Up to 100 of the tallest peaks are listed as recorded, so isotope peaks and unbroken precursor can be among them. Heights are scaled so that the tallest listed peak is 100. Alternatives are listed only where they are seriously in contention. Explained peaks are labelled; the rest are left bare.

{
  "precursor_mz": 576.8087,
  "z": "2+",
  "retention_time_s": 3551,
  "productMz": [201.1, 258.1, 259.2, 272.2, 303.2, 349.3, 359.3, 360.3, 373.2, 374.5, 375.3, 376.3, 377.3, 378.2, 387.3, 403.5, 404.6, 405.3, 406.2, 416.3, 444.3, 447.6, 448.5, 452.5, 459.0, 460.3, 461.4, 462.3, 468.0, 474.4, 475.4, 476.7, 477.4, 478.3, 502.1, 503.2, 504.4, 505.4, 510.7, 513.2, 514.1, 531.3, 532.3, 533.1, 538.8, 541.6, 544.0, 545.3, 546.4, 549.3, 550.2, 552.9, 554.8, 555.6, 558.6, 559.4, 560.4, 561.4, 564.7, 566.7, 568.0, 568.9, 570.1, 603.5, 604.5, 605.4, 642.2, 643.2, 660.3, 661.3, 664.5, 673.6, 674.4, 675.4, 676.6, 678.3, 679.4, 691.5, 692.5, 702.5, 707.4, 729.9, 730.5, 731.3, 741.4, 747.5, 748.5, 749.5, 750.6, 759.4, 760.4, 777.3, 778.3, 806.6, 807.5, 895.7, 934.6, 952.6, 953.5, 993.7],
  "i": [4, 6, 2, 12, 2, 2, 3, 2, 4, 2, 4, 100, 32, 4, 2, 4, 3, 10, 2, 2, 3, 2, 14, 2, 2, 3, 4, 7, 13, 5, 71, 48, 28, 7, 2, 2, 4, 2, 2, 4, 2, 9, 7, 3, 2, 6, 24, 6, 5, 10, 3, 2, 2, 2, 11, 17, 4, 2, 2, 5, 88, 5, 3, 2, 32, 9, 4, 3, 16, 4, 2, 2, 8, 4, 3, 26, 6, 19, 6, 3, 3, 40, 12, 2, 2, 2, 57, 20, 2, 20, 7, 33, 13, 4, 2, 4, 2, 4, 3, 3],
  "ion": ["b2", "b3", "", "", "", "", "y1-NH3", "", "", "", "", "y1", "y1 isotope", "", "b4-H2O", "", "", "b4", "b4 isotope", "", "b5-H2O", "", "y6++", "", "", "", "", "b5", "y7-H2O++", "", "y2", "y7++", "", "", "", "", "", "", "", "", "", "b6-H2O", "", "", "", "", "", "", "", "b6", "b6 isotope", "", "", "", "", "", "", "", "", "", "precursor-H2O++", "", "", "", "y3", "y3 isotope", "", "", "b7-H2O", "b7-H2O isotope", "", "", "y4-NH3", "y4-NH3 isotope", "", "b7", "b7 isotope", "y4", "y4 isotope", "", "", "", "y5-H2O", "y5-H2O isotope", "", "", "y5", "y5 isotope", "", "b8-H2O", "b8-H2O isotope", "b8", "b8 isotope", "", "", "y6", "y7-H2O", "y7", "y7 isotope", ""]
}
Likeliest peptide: AEGFGSEVK[TMT6plex]
Reliability: confident, 99%
Modified residues: a TMT 6/10/11-plex tag on K9 | Theoretical neutral mass: 1151.6025 Da | Mass error: +0.3 ppm | Backbone bonds with an ion: 7 of 8

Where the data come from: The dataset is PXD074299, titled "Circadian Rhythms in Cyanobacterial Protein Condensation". Sample source (organism): Synechococcus elongatus PCC 7942 = FACHB-805. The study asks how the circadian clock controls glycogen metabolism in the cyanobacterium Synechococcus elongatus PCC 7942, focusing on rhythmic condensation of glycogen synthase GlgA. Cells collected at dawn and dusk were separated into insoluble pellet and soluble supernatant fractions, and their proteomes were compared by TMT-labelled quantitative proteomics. Experimental condition: strain: PCC 7942; time: dawn; extract: soluble supernatant fraction. For digestion, trypsin was used. Fragment spectra were generated by CID and measured on Orbitrap Fusion Lumos. Fragments were measured at unit resolution, so match them within 0.5 m/z.